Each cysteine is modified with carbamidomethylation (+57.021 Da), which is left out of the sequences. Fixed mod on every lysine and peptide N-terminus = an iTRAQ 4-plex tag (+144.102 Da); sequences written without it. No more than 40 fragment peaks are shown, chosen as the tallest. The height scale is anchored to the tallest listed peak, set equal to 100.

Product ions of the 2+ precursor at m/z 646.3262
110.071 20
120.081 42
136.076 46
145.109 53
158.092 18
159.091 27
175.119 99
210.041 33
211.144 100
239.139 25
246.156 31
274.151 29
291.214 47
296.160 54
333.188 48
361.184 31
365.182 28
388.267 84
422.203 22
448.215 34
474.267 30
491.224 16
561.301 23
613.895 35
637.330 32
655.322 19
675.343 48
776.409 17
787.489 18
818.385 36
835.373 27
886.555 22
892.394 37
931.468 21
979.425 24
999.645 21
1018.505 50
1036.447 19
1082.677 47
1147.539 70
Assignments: 175.119 is y1 +R | 655.322 is y5 | 818.385 is y6 +Y | 1018.505 is y8 +SL | 274.151 is b1 +E | 361.184 is b2 +S | 474.267 is b3 +L | 637.330 is b4 +Y | 931.468 is b6 +FF | 158.092 is y1-NH3 | 491.224 is y4-NH3 | 246.156 is a1 | 333.188 is a2 | 120.081 is imm(F) | 136.076 is imm(Y) | 145.109 is intact tag
Best candidate: ESLYFFGER
Estimated probability: 0.99
Modified residues: only the fixed ones; Calculated mass: 1290.6366 Da; Error: +0.9 ppm; Intensity explained: 41%; Bonds covered: 6 of 8; Protein: Transmembrane phosphatase with tensin homology (Tpte, G5E8H5); Protein positions: 484-492; Protein's organism: Mus musculus; Measured neutral mass: 1290.638 Da; Stretches of unproven order: G7-E8

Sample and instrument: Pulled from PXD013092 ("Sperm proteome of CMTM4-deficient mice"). Biological source: Mus musculus. Conditions of this sample: material: sperm; itraq mix: Cmtm4 knockout and wild type. Digestion: trypsin. The spectra were recorded on Q Exactive.